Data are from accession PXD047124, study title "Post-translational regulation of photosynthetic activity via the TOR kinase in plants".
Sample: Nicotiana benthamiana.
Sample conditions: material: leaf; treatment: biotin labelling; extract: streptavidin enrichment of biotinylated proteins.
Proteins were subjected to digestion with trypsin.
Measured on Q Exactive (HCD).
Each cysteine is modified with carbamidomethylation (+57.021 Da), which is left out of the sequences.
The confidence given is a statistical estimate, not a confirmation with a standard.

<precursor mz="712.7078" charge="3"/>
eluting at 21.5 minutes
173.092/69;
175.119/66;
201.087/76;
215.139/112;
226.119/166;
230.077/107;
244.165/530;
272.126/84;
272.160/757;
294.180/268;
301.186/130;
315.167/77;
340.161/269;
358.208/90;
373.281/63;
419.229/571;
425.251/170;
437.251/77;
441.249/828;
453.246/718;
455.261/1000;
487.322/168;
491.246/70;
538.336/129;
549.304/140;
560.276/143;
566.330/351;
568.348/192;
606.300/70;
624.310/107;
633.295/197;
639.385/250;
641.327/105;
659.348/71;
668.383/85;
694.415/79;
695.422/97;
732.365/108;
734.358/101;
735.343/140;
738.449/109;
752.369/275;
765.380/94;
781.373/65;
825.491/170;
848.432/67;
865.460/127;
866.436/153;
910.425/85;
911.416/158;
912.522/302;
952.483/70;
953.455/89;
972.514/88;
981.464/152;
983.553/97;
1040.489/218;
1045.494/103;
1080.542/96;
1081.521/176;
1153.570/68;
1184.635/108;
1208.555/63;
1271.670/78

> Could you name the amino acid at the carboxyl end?
Lysine, K.

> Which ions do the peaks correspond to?
301.186 → y_3
358.208 → y_4
455.261 → y_5
568.348 → y_6
639.385 → y_7
738.449 → y_8
825.491 → y_9
912.522 → y_10
983.553 → y_11
1184.635 → y_14
1271.670 → y_15
624.310 → b_6
752.369 → b_7
865.460 → b_8
952.483 → b_9
1153.570 → b_12
606.300 → b_6-H2O
734.358 → b_7-H2O
735.343 → b_7-NH3
848.432 → b_8-NH3
315.167 → int LSGG

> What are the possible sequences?
QHVSTAQLSGGSASSVALPGPGK
Assignment confidence: almost certain, 99%

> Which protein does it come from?
Clathrin assembly protein At2g25430 (LOC104211728, A0A1U7UY85, Nicotiana sylvestris), residues 509 to 531 (other genes whose proteins hold it: 1).

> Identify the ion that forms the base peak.
m/z 455.261: y_5, the last 5 residues (PGPGK), charge 1+.

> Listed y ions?
y3, y4, y5, y6, y7, y8, y9, y10, y11, y14 and y15.

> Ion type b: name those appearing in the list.
b6, b7, b8, b9 and b12.